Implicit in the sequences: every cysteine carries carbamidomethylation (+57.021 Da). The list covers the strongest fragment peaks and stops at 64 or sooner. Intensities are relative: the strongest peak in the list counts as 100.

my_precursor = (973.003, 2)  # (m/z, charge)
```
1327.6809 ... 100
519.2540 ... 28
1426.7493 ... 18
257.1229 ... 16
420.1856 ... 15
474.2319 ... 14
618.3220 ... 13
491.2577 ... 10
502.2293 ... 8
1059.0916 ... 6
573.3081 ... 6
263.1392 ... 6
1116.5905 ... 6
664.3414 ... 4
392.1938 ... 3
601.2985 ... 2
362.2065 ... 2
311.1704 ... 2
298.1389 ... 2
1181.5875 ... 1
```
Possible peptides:
1. AGQYVVPNAESGAEALAAVK 90%
Modified residues: none
Backbone bonds with an ion: 5 of 19
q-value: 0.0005
Protein: Phosphate-binding protein PstS (pstS, Q88JJ3)
Taxon: Pseudomonas putida
Residues the ladder does not order: A1-Q3, P7-N8, A9-K20
Assigned peaks: 257.1229 -> b3; 263.1392 -> internal-YV; 311.1704 -> internal-VPN; 362.2065 -> internal-YVV; 392.1938 -> a4; 420.1856 -> b4; 491.2577 -> a5; 502.2293 -> b5-NH3; 519.2540 -> b5; 601.2985 -> b6-NH3; 618.3220 -> b6; 664.3414 -> y14 2+; 1116.5905 -> y12; 1327.6809 -> y14; 1426.7493 -> y15

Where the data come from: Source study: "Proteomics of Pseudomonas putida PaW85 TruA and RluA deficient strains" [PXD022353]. The sample was sourced from Pseudomonas putida KT2440. Recorded for this sample: strain: PaW85 (KT2440 isogenic); material: whole cells; genotype: wild type; medium: M9 glucose + casamino acids; time: mid-log phase. Peptides were produced with trypsin as the protease. Instrument used: LTQ Orbitrap XL.